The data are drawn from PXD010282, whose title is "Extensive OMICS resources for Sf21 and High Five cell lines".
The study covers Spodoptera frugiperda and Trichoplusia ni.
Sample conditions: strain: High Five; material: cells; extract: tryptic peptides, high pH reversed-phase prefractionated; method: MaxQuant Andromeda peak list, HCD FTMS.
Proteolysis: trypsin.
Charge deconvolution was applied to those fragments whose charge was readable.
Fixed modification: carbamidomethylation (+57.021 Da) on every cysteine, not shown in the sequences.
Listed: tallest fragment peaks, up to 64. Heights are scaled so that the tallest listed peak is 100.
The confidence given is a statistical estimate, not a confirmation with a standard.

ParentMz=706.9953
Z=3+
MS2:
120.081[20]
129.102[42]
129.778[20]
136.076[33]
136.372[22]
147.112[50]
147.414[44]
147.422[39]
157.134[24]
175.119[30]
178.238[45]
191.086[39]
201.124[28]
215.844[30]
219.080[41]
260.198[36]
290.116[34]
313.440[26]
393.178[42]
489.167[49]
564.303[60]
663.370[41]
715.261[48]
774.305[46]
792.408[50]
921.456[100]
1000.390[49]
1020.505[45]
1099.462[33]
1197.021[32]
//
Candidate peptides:
1) ADVPM[Oxidation]DEPEVVEEVTSTQK (90%)
Formula: C88H143N21O37S
Calculated mass: 2117.9674 Da
Intensity explained: 51%
Bonds covered: 8 of 18
Taxon: Trichoplusia ni
Residues whose order the peaks leave open: A1-E7, P8-E9, T15-Q18
Fragment ions:
* 129.102 = y(1)-H2O
* 147.112 = y(1)
* 489.167 = PM[Oxidation]DE internal
* 564.303 = y(5)
* 663.370 = y(6)
* 715.261 = PM[Oxidation]DEPE internal
* 774.305 = b(7)
* 792.408 = y(7)
* 921.456 = y(8)
* 1000.390 = b(9)
* 1020.505 = y(9)
* 1099.462 = b(10)